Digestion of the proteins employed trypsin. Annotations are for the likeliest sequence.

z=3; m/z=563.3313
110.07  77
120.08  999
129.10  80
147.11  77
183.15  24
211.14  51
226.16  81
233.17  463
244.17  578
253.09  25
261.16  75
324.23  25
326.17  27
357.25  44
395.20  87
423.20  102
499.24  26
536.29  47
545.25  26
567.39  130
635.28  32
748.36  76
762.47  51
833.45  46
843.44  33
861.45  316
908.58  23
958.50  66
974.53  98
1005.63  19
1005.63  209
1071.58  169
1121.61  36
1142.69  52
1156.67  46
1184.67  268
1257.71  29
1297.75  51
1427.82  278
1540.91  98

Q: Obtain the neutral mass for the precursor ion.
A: The value is 1686.972 Da, the product of (m/z − 1.00728) and 3.

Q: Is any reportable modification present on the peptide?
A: Modifications to report: none.

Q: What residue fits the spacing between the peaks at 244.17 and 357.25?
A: The gap equals 113.08 and corresponds to leucine or isoleucine (L/I), which has a residue mass of 113.08.

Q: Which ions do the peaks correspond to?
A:
147.11,y1+ +K
244.17,y2+ +P
357.25,y3+ +L
567.39,y5+ +PL
908.58,y8+ +DLI
1005.63,y9+ +P
1142.69,y10+ +H
1427.82,y13+ +GLD
1540.91,y14+ +L
261.16,b2+ +FL
1121.61,b10+
129.10,y1-H2O+
226.16,y2-H2O+
233.17,a2+
183.15,int(IP-CO)
211.14,int(IP)
253.09,int(DH)
324.23,int(LIP)
326.17,int(PDL)
423.20,int(GLDH)
110.07,imm. H
120.08,imm. F

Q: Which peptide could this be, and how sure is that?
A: FLGLDHPDLIPLLPK 99%

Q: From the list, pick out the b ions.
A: b2 and b10.

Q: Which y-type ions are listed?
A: y1, y2, y3, y5, y8, y9, y10, y13 and y14.

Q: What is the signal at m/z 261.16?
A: m/z 261.16 represents b2+, namely the first 2 residues (FL), charge 1+.

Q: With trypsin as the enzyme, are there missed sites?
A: It has none.